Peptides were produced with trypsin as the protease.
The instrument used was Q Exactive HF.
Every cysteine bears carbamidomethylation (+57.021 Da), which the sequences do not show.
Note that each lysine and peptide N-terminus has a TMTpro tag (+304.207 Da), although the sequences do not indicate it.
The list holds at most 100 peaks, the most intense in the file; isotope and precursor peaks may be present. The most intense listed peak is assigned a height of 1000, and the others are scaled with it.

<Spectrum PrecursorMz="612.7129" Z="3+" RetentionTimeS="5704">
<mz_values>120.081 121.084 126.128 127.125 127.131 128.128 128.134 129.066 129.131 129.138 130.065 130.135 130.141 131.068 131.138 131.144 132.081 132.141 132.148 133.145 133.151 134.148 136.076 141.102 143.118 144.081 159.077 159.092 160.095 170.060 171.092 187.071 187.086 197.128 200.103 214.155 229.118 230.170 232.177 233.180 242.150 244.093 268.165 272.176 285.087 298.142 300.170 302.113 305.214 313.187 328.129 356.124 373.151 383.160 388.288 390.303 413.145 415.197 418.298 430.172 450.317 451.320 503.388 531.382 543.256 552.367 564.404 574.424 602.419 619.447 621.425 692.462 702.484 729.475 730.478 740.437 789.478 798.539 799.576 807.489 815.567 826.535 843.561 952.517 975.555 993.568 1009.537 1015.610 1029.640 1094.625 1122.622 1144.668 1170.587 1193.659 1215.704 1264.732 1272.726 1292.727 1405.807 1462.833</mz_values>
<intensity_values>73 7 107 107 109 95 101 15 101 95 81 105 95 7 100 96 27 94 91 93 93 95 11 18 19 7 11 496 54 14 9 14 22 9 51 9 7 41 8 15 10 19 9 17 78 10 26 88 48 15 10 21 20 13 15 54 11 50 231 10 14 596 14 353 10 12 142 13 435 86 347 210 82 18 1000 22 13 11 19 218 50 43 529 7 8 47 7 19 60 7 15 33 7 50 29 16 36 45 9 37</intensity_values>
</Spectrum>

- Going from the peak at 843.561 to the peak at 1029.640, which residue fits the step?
  The peaks are 186.079 apart, matching tryptophan (W) with residue mass 186.079.

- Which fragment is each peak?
  451.320 [y1] | 564.404 [y2] | 621.425 [y3] | 692.462 [y4] | 807.489 [y5] | 993.568 [y6] | 418.298 [b1] | 531.382 [b2] | 602.419 [b3] | 730.478 [b4] | 843.561 [b5] | 1029.640 [b6] | 1144.668 [b7] | 1215.704 [b8] | 1272.726 [b9] | 789.478 [y5-H2O] | 975.555 [y6-H2O] | 826.535 [b5-NH3] | 390.303 [a1] | 503.388 [a2] | 574.424 [a3] | 702.484 [a4] | 815.567 [a5] | 129.066 [internal AG] | 159.077 [internal DA-CO] | 187.071 [internal DA] | 200.103 [internal AQ] | 214.155 [internal QL-CO] | 242.150 [internal QL] | 244.093 [internal DAG] | 272.176 [internal LW-CO] | 300.170 [internal LW] | 302.113 [internal WD] | 313.187 [internal IAQ] | 373.151 [internal WDA] | 415.197 [internal LWD] | 430.172 [internal WDAG] | 543.256 [internal QLWD] | 159.092 [imm(W)] | 305.214 [intact tag] | 126.128 [reporter ion] | 127.125 [reporter ion] | 127.131 [reporter ion] | 128.128 [reporter ion] | 128.134 [reporter ion] | 129.131 [reporter ion] | 129.138 [reporter ion] | 130.135 [reporter ion] | 130.141 [reporter ion] | 131.138 [reporter ion] | 131.144 [reporter ion] | 132.141 [reporter ion] | 132.148 [reporter ion] | 133.145 [reporter ion] | 133.151 [reporter ion] | 134.148 [reporter ion] | 160.095 [imm(W) M+1]

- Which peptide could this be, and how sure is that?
  IIAQLWDAGIK, almost certain

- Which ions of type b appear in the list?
  b1, b2, b3, b4, b5, b6, b7, b8 and b9.